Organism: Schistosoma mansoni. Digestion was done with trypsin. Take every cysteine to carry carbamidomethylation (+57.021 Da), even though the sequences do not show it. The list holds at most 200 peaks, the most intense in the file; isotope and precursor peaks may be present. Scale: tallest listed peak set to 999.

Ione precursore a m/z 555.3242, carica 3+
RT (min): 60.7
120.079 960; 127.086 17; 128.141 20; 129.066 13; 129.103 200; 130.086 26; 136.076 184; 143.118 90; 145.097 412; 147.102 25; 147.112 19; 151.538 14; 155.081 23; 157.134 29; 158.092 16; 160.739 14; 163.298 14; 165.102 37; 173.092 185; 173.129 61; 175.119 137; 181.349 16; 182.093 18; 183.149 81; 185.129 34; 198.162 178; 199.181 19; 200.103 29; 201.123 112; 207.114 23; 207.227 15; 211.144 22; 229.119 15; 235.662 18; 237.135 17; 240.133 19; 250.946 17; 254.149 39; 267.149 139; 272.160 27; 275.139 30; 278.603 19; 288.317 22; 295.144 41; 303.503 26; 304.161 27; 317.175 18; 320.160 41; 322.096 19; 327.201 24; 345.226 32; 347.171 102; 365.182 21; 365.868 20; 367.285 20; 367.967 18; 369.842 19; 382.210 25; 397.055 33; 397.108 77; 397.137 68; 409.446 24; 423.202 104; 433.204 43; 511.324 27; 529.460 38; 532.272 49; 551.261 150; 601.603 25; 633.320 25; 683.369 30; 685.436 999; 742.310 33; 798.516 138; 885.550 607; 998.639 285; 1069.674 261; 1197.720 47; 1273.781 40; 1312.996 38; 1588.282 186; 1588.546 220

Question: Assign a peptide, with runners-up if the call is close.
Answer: {"TAFFQALSIPTKIAR": 0.99}

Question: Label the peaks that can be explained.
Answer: imm(F) (120.079), a2 (145.097), b2-H2O (155.081), internal AL-CO (157.134), y1-NH3 (158.092), b2 (173.092), internal LS-CO (173.129), y1 (175.119), internal IP-CO (183.149), internal AL (185.129), internal QA (200.103), internal LS (201.123), internal IP (211.144), internal ALS-H2O (254.149), internal FF-CO (267.149), internal ALS (272.160), internal FF (295.144), b3 (320.160), internal PTK (327.201), internal FQA (347.171), internal FFQ (423.202), internal PTKIA (511.324), y6 (685.436), y7 (798.516), y8 (885.550), y9 (998.639), y10 (1069.674)

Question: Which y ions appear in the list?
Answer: y1, y6, y7, y8, y9 and y10.